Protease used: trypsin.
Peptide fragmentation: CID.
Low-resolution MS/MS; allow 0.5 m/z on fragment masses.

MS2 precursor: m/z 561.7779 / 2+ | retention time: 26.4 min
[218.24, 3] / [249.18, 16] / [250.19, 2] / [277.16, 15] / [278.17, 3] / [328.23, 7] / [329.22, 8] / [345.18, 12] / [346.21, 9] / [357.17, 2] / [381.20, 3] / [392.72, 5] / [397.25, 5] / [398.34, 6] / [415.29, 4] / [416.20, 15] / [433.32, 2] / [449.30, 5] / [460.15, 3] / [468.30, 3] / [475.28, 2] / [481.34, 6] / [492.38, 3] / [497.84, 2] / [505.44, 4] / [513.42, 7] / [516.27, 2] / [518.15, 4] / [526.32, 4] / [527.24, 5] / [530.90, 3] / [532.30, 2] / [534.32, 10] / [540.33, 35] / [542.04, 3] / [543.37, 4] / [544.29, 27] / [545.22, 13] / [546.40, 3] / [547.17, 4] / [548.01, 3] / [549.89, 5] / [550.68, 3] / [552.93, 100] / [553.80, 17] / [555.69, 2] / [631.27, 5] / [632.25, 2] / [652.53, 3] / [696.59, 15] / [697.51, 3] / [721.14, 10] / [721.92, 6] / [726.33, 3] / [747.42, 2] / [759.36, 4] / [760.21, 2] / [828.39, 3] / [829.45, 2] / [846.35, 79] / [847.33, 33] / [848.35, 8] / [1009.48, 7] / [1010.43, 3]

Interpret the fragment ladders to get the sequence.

Given a precursor m/z of 561.7779 and a charge of 2+, the neutral mass equals 1121.541 Da.

With water plus a proton (19.018) as the starting point, the y ladder from the C-terminus reads:
y ion 397.25: +378.23 = a stretch that the mass alone does not identify
y ion 468.30: +71.05 = A
y ion 631.27: +162.97 = Y
y ion 759.36: +128.09 = K/Q
y ion 846.35: +86.99 = S
y ion 1009.48: +163.13 = Y
Final y -> MH+: 113.07 = L/I

Start at 1.007 (a proton) and follow the b series from the N-terminus:
b2 277.16: +276.15 = a gap that could be E + F, or E + M(+15.99), or L/I + Y
b4 492.38: +215.22 = a gap that could be K/Q + S, or N + T
b6 726.33: +233.95 = a gap that could be A + Y, or F + S, or H + P, or M(+15.99) + S
Mass difference, last b ion to MH+ minus H2O: 378.21 = a stretch that the mass alone does not identify

Putting the steps together: LYS(K/Q)YA<378.23>. This is not a full sequence. Any L could be I.

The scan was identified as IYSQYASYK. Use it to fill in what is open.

The gap of 378.23 is SYK, calculated 378.190.
Calculated mass 1121.539 Da; observed 1121.541 Da.

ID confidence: 99%
Labelled peaks: a2 at 249.18, b2 at 277.16, y3 at 397.25, y4 at 468.30, b4-NH3 at 475.28, b4 at 492.38, parent-H2O++ at 552.93, y5 at 631.27, y5 13C at 632.25, b6 at 726.33, y6 at 759.36, y6 13C at 760.21, y7-H2O at 828.39, y7 at 846.35, y7 13C at 847.33, y8 at 1009.48, y8 13C at 1010.43